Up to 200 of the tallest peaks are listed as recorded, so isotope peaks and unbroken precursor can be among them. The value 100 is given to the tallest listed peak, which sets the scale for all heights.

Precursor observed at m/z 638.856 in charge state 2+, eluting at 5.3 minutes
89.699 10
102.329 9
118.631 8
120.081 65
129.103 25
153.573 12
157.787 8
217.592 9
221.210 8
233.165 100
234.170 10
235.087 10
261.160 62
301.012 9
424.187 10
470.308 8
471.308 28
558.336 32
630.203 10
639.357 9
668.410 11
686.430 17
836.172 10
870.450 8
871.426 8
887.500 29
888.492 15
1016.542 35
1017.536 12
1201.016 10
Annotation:
120.081 → immonium F
129.103 → y1-18
233.165 → a2
234.170 → a2 iso1
261.160 → b2
471.308 → y4
558.336 → y5
668.410 → y6-18
686.430 → y6
887.500 → y8
1016.542 → y9
1017.536 → y9 iso1
Candidate peptides: {"FLESNKSPARK": 0.99}
Matched intensity: 71%; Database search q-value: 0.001; From protein: Isocitrate dehydrogenase [NADP] (idh, A0A0K2G8E9); Taxon: Nitrospira moscoviensis; Neutral mass: 1275.697 Da; Order not shown by the fragments: F1-L2, S4-N5, P8-K11

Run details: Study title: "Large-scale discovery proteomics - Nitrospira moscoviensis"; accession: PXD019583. Organism of origin: Nitrospira moscoviensis. Recorded for this sample: strain: M-1; genome: NZ_CP011801.1; material: cells; medium: NOB mineral salts medium with nitrite; setting: membrane bioreactor, steady state; extract: membrane protein fraction (DDM solubilised). Protease used: trypsin. The data come from Q Exactive.